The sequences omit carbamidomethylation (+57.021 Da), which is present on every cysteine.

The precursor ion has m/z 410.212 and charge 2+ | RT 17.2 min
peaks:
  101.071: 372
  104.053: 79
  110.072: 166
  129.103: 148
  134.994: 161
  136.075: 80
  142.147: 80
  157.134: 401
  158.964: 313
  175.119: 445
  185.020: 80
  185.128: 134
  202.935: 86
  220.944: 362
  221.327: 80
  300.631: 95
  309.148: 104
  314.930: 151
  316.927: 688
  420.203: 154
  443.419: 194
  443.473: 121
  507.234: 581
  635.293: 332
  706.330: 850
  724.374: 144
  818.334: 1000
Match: IAQSGGMR
Assignment confidence: secure, 99%
Modified residues: none
Theoretical neutral mass: 818.4069 Da
Bond coverage: 5 of 7
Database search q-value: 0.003
Measured neutral mass: 818.409 Da
Peaks accounted for:
| m/z | ion |
|---|---|
| 175.119 | y_1 |
| 420.203 | y_4 |
| 507.234 | y_5 |
| 635.293 | y_6 |
| 706.330 | y_7 |
| 185.128 | b_2 |
| 309.148 | y_6-H2O++ |
| 157.134 | a_2 |
| 101.071 | imm Q |
| 104.053 | imm M |

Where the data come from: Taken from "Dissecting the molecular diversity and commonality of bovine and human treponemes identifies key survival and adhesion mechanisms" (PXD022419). Sample details: material: cell pellet. Digest: trypsin. The instrument used was Q Exactive.